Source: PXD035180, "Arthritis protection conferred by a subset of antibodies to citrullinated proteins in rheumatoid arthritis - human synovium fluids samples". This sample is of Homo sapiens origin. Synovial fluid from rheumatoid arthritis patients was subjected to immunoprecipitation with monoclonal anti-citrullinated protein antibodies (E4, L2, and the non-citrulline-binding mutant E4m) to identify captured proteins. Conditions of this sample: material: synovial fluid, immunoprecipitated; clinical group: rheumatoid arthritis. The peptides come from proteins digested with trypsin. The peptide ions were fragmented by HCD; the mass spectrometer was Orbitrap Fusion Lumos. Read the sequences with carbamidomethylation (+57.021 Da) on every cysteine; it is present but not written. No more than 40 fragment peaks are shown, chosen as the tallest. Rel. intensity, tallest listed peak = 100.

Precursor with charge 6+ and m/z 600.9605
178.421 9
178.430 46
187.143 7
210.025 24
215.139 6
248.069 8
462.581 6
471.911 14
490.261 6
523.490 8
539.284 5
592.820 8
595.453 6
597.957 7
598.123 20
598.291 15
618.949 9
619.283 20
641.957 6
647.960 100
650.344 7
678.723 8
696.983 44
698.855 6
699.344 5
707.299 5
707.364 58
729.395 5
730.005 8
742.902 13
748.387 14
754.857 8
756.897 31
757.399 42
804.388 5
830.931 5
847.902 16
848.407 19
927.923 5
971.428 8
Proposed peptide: LTVDKSRWQQGNVFSCSVMHEALHNHYTQK (confidence 90%)
PTMs: only the fixed ones
Formula: C156H238N48O47S2
Calculated monoisotopic mass: 3599.7150 Da
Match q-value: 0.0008
Measured neutral mass: 3599.719 Da
Marked peaks:
y4 539.284
y12(2+) 754.857
y13(2+) +V 804.388
y14(2+) +S 847.902
y15(2+) +C 927.923
y15(3+) 618.949
y16(2+) +S 971.428
y16(3+) 647.960
y17(3+) +F 696.983
y18(3+) +V 730.005
b2 +LT 215.139
b11(2+) 650.344
b12(2+) +N 707.364
b12(3+) 471.911
b13(2+) +V 756.897
b12-17(2+) 698.855
b13-17(2+) 748.387
a2 187.143
parent-18(6+) 597.957
parent-17(6+) 598.123
internal-SC 248.069
parent-17(6+) 13C 598.291
y15(3+) 13C 619.283
b13(2+) 13C 757.399
y14(2+) 13C 848.407